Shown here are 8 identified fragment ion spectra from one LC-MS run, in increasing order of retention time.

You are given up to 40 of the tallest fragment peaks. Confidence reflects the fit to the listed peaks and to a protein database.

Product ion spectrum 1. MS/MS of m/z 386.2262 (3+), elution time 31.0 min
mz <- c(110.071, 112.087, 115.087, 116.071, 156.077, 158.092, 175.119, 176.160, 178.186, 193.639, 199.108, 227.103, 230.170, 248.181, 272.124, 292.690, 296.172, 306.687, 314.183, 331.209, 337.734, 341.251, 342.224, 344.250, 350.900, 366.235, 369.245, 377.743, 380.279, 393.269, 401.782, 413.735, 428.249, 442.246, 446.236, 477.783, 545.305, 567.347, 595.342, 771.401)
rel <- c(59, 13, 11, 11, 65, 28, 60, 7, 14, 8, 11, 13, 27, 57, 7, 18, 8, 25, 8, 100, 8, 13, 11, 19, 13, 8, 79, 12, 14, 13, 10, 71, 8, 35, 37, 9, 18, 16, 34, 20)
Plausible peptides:
1) [+229.1629]-RPEVDGVR 99%
Calculated monoisotopic mass: 1155.6563 Da; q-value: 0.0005; Source protein: Putative hydrolase DDAH2 (DDAH2, O95865); Protein's organism: Homo sapiens
Annotated peaks: 331.209 y3, 413.735 b5(2+), 175.119 y1, 446.236 y4, 442.246 b6(2+), 595.342 b3-NH3, 158.092 y1-NH3, 230.170 whole tag, 306.687 b3(2+), 771.401 y7, 545.305 y5, 227.103 internal PE, 112.087 imm(R-NH3), 199.108 internal PE-CO, 314.183 y3-NH3, 193.639 b1(2+), 272.124 internal VDG

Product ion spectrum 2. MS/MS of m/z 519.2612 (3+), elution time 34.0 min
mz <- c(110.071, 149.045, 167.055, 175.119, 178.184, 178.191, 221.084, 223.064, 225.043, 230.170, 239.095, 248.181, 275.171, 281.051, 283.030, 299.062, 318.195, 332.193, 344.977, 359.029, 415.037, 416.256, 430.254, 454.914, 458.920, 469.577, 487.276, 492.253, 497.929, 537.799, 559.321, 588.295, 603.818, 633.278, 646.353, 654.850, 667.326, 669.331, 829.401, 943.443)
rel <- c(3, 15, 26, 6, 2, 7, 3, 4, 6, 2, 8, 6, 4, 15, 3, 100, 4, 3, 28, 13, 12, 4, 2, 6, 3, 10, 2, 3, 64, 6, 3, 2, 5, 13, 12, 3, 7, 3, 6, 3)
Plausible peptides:
1) [+229.1629]-YRNPVSQC[+57.0215]M[+15.9949]R 90%
Calculated monoisotopic mass: 1554.7598 Da; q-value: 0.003; Source protein: TAR DNA-binding protein 43 (TARDBP, Q13148); Protein's organism: Homo sapiens
Annotated peaks: 497.929 prec-CH4SO(3+), 633.278 y5-CH4SO, 646.353 b3-NH3, 175.119 y1, 829.401 y7-CH4SO, 537.799 b7(2+), 275.171 b2(2+), 332.193 b3(2+), 943.443 y8-CH4SO, 430.254 b5(2+), 230.170 whole tag

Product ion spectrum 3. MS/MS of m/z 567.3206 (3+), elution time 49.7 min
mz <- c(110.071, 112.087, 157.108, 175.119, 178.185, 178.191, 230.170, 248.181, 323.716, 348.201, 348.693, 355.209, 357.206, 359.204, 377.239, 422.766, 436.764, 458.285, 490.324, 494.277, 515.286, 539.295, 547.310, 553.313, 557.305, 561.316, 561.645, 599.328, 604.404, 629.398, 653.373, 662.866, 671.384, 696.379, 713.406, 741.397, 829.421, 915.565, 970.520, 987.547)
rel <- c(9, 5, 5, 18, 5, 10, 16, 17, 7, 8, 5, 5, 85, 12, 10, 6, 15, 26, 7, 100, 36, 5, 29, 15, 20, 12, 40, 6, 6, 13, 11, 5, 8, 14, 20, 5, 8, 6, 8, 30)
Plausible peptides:
1) [+229.1629]-FLRPEDPTRPSR 99%
Calculated monoisotopic mass: 1698.9368 Da; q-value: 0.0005; Source protein: Phosphoribosylformylglycinamidine synthase (PFAS, O15067); Protein's organism: Homo sapiens
Annotated peaks: 494.277 b6(2+), 357.206 y6(2+), 561.645 prec-NH3(3+), 987.547 b6, 713.406 y6, 175.119 y1, 230.170 whole tag, 436.764 b5(2+), 696.379 y6-NH3, 629.398 b3-NH3, 561.316 prec-H2O(3+), 359.204 y3, 377.239 b1, 970.520 b6-NH3, 671.384 b9(2+), 348.201 y6-H2O(2+), 323.716 b3(2+), 490.324 b2, 599.328 y5-NH3, 355.209 internal PTR, 348.693 y6-NH3(2+), 539.295 internal PTRPS, 662.866 b9-NH3(2+), 157.108 y1-H2O, 112.087 imm(R-NH3)

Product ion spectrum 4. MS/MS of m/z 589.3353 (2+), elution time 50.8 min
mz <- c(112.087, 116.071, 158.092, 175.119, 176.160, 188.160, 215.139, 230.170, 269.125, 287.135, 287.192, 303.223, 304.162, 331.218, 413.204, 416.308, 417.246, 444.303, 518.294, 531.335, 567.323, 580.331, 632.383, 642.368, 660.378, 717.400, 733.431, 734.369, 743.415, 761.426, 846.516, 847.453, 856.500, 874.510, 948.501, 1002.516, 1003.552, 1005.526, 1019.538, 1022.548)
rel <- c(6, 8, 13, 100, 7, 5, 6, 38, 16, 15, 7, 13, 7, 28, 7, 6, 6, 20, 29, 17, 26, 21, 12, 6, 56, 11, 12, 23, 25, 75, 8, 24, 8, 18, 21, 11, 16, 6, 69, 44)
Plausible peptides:
1) [+229.1629]-TISETIER 99%
Calculated monoisotopic mass: 1176.6553 Da; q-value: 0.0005; Source protein: Threonine--tRNA ligase 1, cytoplasmic (TARS1, P26639); Protein's organism: Homo sapiens
Annotated peaks: 175.119 y1, 761.426 b5, 660.378 b4, 230.170 whole tag, 518.294 y4, 331.218 b1, 743.415 b5-H2O, 847.453 y7, 734.369 y6, 580.331 prec-H2O(2+), 444.303 b2, 874.510 b6, 531.335 b3, 1003.552 b7, 287.135 y2-NH3, 303.223 a1, 158.092 y1-NH3, 632.383 a4, 733.431 a5, 856.500 b6-H2O, 846.516 a6, 304.162 y2, 112.087 imm(R-NH3), 416.308 a2, 215.139 internal TI, 417.246 y3, 642.368 b4-H2O

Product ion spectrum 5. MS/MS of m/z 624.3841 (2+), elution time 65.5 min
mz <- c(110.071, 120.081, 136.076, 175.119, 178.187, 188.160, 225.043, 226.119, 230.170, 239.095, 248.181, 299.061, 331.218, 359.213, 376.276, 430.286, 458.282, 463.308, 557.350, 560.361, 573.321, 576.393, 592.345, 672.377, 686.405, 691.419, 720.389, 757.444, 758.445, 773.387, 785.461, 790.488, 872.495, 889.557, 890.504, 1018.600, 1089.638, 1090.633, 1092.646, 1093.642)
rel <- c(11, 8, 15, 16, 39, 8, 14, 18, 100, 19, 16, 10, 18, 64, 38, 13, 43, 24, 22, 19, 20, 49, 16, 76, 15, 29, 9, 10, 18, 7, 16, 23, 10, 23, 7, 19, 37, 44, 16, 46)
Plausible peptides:
1) [+229.1629]-EVVDLSK[+229.1629] 98%
Calculated monoisotopic mass: 1246.7538 Da; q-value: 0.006; Source protein: Uveal autoantigen with coiled-coil domains and ankyrin repeats (UACA, Q9BZF9); Protein's organism: Homo sapiens
Annotated peaks: 230.170 whole tag, 672.377 b4, 359.213 b1, 576.393 y3, 458.282 b2, 376.276 y1, 691.419 y4, 463.308 y2, 790.488 y5, 889.557 y6, 557.350 b3, 331.218 a1, 785.461 b5, 430.286 a2, 872.495 b6

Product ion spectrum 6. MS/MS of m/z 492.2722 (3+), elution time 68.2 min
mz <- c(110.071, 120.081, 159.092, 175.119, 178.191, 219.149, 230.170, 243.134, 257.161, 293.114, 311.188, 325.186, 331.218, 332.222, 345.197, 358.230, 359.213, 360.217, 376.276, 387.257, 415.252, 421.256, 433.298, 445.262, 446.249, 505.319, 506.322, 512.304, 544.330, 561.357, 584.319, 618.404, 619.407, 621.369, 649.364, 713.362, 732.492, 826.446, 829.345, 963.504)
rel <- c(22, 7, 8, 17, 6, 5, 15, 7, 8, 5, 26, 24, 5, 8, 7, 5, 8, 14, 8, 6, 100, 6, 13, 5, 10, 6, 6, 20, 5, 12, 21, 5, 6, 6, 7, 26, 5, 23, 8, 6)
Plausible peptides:
1) [+229.1629]-AGGPHLEYFVR 99%
Calculated monoisotopic mass: 1473.7931 Da; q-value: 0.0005; Source protein: Tyrosine 3-monooxygenase (TH, P07101); Protein's organism: Homo sapiens
Annotated peaks: 415.252 b3, 713.362 y5, 325.186 b5(2+), 826.446 y6, 110.071 imm(H), 584.319 y4, 512.304 b4, 175.119 y1, 230.170 whole tag, 446.249 b7(2+), 257.161 y2-NH3, 120.081 imm(F), 649.364 b5, 243.134 internal LE, 963.504 y7, 387.257 a3, 621.369 a5, 421.256 y3, 358.230 b2, 293.114 internal EY

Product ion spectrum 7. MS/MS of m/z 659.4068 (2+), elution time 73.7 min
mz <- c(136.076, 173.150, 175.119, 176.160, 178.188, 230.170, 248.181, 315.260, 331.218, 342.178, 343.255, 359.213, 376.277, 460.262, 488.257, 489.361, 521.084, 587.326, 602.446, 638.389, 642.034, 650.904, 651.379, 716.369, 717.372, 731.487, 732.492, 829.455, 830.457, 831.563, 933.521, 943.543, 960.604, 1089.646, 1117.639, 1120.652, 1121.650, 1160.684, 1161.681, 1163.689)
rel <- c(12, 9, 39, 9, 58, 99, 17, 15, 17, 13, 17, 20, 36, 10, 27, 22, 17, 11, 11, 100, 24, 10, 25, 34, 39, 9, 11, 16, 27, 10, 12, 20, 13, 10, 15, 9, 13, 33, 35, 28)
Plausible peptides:
1) [+229.1629]-EEVEILK[+229.1629] 85%
2) [+229.1629]-EIDELIK[+229.1629] 15%
The fragments do not clearly separate these candidates.
Calculated monoisotopic mass: 1316.7957 Da; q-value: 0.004; Source protein: TSC22 domain family protein 3 (TSC22D3, Q99576); Protein's organism: Homo sapiens
Annotated peaks for the first candidate: 230.170 whole tag, 376.277 y1, 716.369 b4, 488.257 b2, 489.361 y2, 359.213 b1, 331.218 a1, 829.455 b5, 587.326 b3, 602.446 y3, 460.262 a2, 731.487 y4

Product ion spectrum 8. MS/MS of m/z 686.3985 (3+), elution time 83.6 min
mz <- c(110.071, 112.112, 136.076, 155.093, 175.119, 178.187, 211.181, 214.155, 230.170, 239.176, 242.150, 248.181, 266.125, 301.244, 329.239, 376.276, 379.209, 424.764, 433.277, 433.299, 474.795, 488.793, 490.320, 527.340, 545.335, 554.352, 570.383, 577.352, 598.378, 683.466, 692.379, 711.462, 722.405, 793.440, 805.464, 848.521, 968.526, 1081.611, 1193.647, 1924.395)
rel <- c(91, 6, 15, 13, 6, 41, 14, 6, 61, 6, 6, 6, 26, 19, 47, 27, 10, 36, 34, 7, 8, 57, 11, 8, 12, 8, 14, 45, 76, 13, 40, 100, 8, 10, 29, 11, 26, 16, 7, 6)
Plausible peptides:
1) [+229.1629]-VPTAIHQLYLDSNK[+229.1629] 99%
Calculated monoisotopic mass: 2056.1723 Da; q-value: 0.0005; Source protein: Prolargin (PRELP, P51888); Protein's organism: Homo sapiens
Annotated peaks: 711.462 b5, 110.071 imm(H), 598.378 b4, 230.170 whole tag, 488.793 b7(2+), 329.239 b1, 577.352 y3, 692.379 y4, 424.764 b6(2+), 805.464 y5, 376.276 y1, 266.125 internal HQ, 968.526 y6, 301.244 a1, 1081.611 y7, 136.076 imm(Y), 570.383 a4, 683.466 a5, 545.335 b8(2+), 848.521 b6, 490.320 y2, 379.209 internal IHQ, 527.340 b3, 214.155 internal QL-CO, 242.150 internal QL

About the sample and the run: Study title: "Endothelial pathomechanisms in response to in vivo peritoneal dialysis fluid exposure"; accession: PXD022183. The biological material was derived from Homo sapiens. Proteins were cut into peptides with trypsin. Setup: Q Exactive, HCD.